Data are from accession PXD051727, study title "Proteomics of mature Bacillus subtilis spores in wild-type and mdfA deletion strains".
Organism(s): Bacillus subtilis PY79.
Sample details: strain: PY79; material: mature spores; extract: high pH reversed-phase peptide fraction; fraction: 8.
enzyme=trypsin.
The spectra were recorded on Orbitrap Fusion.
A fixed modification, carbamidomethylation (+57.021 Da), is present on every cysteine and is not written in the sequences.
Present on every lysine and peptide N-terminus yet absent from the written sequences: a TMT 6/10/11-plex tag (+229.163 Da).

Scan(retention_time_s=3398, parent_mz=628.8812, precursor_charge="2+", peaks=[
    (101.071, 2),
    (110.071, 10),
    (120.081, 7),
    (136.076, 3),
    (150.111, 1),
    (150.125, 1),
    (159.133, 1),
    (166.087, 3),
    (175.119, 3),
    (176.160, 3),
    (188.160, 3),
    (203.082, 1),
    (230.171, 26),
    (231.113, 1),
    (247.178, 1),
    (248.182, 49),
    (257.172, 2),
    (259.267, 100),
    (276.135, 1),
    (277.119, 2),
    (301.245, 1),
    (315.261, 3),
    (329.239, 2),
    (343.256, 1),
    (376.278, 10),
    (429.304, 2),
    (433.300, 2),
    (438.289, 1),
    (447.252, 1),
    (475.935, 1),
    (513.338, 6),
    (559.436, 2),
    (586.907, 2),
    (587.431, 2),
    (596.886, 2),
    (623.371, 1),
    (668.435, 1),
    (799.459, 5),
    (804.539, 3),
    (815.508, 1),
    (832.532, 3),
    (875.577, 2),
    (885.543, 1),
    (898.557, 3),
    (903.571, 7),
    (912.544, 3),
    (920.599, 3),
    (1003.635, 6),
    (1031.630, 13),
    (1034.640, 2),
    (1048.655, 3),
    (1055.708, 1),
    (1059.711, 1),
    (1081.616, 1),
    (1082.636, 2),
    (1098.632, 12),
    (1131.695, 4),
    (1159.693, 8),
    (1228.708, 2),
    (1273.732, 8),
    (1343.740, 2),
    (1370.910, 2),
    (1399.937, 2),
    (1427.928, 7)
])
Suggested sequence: EGVNIGLIGR (confidence 90%)
Modified residues: only the fixed ones; Calculated mass: 1255.7451 Da; Precursor error: +2.2 ppm; Intensity explained: 11%; Cleavages seen: 4 of 9; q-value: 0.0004; Taxon: Bacillus subtilis; Neutral mass: 1255.748 Da
Peak labels:
* 175.119 = y1
* 230.171 = cleaved tag
* 799.459 = b6
* 898.557 = y9
* 912.544 = b7
Probable co-eluting peptide: RLVSFAQQNM[+15.9949]GGGQF (3+, m/z 628.99): y1 166.087, b5 832.532, b6 903.571, b7 1031.630, b8 1159.693, b9 1273.732